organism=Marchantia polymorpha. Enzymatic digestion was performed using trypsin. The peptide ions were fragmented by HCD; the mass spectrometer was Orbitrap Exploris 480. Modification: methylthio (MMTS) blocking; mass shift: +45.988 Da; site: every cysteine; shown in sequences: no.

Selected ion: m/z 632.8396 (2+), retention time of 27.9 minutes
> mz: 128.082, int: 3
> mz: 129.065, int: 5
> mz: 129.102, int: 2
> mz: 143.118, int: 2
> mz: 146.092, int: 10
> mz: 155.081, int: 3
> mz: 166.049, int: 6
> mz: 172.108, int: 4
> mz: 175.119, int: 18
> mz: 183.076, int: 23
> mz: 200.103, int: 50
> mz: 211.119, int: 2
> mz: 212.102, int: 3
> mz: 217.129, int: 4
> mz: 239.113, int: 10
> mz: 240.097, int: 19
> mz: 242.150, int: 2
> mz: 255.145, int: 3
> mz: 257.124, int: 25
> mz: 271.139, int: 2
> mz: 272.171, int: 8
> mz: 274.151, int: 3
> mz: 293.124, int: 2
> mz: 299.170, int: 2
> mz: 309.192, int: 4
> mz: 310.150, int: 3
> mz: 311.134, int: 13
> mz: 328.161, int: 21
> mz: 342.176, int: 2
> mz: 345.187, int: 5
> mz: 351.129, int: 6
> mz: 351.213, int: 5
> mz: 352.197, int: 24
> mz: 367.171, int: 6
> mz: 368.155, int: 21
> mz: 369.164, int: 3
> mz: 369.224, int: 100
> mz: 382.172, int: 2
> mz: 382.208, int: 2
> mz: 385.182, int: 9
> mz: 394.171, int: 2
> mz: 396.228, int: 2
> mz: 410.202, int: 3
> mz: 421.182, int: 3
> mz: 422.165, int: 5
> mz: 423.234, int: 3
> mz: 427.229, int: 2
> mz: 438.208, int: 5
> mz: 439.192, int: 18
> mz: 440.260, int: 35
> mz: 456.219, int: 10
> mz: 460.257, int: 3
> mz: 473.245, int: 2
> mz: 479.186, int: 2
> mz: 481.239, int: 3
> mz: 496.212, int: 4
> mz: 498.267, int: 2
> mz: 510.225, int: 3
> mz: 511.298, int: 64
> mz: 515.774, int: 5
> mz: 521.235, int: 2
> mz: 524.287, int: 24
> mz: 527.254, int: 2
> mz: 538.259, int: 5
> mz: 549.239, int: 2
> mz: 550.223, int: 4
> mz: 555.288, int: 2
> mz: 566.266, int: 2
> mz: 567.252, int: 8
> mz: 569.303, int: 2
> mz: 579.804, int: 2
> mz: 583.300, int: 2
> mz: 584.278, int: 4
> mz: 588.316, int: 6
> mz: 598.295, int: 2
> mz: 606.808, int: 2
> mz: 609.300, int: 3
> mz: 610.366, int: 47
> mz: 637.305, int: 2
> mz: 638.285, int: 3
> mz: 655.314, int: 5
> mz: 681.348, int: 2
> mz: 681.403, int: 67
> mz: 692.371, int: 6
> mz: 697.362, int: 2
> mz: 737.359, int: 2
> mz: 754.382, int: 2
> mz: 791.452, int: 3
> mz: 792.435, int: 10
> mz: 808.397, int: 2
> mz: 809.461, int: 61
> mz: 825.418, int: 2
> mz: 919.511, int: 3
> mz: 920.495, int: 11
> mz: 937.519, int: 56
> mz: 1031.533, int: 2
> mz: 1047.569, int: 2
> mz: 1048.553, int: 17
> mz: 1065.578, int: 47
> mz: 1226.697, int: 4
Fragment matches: 175.119: y_1 +R; 272.171: y_2 +P; 369.224: y_3 +P; 440.260: y_4 +A; 511.298: y_5 +A; 610.366: y_6 +V; 681.403: y_7 +A; 809.461: y_8 +Q; 937.519: y_9 +Q; 1065.578: y_10 +Q; 200.103: b_2 +AQ; 328.161: b_3 +Q; 456.219: b_4 +Q; 584.278: b_5 +Q; 655.314: b_6 +A; 754.382: b_7 +V; 825.418: b_8 +A; 255.145: y_2-NH3; 351.213: y_3-H2O; 352.197: y_3-NH3; 423.234: y_4-NH3; 792.435: y_8-NH3; 920.495: y_9-NH3; 1048.553: y_10-NH3; 183.076: b_2-NH3; 310.150: b_3-H2O; 311.134: b_3-NH3; 438.208: b_4-H2O; 439.192: b_4-NH3; 566.266: b_5-H2O; 567.252: b_5-NH3; 637.305: b_6-H2O; 638.285: b_6-NH3; 737.359: b_7-NH3; 808.397: b_8-NH3; 172.108: a_2; 242.150: AVA internal; 257.124: QQ internal; 299.170: QAV internal; 385.182: QQQ internal; 427.229: QQAV internal
Match: AQQQQAVAAPPR (99%)
Calculated monoisotopic mass: 1263.6684 Da | Precursor mass error: -3.0 ppm | Cleavages seen: 10 of 11 | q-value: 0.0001 | Observed mass: 1263.665 Da